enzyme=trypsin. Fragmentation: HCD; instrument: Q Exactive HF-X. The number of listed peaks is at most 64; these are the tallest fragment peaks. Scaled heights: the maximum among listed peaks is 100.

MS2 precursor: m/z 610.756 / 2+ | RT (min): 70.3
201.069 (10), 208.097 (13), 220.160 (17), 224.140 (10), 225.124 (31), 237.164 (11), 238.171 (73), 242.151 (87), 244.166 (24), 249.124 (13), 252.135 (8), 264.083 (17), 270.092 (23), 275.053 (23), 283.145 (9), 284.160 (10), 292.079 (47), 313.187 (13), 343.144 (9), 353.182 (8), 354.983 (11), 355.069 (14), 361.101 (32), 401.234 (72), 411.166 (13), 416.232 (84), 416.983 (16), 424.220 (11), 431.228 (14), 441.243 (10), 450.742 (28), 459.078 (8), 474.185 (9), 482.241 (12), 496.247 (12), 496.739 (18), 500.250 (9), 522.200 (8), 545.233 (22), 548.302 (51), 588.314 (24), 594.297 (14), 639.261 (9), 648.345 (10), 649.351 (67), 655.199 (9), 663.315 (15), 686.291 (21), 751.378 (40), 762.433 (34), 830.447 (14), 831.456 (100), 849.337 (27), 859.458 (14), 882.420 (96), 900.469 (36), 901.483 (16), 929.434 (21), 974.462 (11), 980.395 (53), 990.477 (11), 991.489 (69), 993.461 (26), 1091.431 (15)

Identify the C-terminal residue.
K, lysine.

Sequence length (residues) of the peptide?
9 residues long.

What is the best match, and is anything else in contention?
MC(+57.02)S(+79.97)LTFYSK(+4.03) [99%]

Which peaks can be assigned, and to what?
238.17 y2 | 401.23 y3 | 548.30 y4 | 649.35 y5 | 762.43 y6 | 929.43 y7 | 545.23 y8(2+) | 292.08 b2 | 459.08 b3 | 220.16 y2-18 | 831.46 y7-98 | 416.23 y7-98(2+) | 991.49 y8-98 | 496.25 y8-98(2+) | 361.10 b3-98 | 474.19 b4-98 | 655.20 b5-18 | 264.08 a2 | 249.12 TF internal

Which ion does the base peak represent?
The ion observed at m/z 831.456 is y7-98. It represents the last 7 residues (SLTFYSK), charge 1+ after loss of phosphoric acid.